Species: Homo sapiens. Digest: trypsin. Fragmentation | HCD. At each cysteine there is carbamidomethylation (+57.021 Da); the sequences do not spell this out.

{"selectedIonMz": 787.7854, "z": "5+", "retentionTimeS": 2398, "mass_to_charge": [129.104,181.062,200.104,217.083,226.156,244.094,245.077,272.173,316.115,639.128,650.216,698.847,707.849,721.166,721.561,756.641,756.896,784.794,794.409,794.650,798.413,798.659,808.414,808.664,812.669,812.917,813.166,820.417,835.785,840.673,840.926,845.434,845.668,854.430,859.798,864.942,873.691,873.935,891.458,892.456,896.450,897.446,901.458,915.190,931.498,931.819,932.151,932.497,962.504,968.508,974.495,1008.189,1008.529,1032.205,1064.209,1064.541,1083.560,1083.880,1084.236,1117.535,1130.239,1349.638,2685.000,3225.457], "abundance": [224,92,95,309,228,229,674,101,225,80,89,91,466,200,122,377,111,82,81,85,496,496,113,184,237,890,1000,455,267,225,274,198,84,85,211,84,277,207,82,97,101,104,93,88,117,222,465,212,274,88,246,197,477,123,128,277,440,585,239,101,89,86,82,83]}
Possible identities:
* DEAQNEGPATESEAPLKEDGLLPKPLSSGGEEEEKPR with an M+1 precursor, probability 80%
* DEAQN[Deamidated]EGPATESEAPLKEDGLLPKPLSSGGEEEEKPR, probability 5%
The extra dalton could be deamidation or an isotope peak.
Measured neutral mass: 3933.891 Da (M+1 peak)
Assigned peaks, assuming the first:
217.083,a2
244.094,int. GGE
245.077,b2
272.173,y2
316.115,b3
698.847,y13-H2O++
707.849,y13++
820.417,y15++
835.785,y23+++
931.498,y26+++
974.495,y27+++
1008.189,y28+++
1008.529,y28+++ iso1
1064.209,y30+++
1064.541,y30+++ iso1
1117.535,y10